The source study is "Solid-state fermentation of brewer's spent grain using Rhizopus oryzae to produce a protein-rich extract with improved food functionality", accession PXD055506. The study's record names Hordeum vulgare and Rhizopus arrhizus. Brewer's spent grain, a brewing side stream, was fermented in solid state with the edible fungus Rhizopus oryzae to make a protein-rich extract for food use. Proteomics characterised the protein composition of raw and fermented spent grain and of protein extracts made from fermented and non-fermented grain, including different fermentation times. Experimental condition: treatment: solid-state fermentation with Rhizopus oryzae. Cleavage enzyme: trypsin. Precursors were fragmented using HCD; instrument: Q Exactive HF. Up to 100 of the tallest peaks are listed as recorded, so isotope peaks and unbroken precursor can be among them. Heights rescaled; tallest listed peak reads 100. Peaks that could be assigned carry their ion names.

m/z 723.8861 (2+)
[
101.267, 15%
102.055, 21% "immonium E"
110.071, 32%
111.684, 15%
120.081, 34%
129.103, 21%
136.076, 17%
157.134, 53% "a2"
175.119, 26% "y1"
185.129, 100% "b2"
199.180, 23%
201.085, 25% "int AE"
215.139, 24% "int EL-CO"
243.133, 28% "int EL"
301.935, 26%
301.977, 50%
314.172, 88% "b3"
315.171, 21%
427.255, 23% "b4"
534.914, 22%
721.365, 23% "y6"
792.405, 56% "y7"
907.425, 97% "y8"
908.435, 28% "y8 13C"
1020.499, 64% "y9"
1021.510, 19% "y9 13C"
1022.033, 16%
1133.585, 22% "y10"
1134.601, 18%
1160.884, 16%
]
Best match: LAELIDAGM[Dioxidation]NIVR
Posterior probability: 85%
Theoretical neutral mass: 1445.7548 Da
Neutral mass: 1445.758 Da